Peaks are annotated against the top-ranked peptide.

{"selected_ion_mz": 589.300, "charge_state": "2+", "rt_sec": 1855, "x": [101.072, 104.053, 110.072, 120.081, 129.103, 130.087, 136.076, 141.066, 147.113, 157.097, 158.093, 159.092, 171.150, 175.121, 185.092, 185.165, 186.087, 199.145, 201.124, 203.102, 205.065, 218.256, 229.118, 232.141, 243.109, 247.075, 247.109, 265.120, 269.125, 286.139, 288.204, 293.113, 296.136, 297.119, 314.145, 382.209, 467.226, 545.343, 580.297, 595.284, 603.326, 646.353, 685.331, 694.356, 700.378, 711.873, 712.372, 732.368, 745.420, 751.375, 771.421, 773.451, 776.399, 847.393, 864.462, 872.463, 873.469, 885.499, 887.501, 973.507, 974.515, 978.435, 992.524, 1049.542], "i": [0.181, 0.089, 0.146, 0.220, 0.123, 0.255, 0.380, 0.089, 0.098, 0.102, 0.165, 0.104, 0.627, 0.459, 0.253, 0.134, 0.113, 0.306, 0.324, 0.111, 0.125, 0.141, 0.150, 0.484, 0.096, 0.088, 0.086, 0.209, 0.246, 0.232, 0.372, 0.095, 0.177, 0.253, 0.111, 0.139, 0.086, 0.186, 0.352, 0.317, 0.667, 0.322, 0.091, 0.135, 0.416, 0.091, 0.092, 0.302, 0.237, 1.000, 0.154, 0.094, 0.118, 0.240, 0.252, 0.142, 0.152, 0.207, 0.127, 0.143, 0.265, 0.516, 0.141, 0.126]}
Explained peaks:
175.12: y_1+ +R
232.14: y_2+ +G
595.28: y_5+ +FTD
694.36: y_6+ +V
751.38: y_7+ +G
864.46: y_8+ +I
992.52: y_10+ +GA
1049.54: y_11+ +G
186.09: b_2+ +QG
243.11: b_3+ +G
314.15: b_4+ +A
974.52: y_10-H2O+
296.14: b_4-H2O+
297.12: b_4-NH3+
467.23: b_6-NH3+
712.37: b_8-H2O+
101.07: a_1+
158.09: a_2+
580.30: prec-H2O++
120.08: imm F
Best hit: QGGAIGVFTDGR
Confidence: 99%
Molecular formula: C50H80N16O17
Calculated mass: 1176.5887 Da
Neutral mass: 1176.585 Da

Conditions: enzyme=trypsin. Instrument for these spectra: Q Exactive.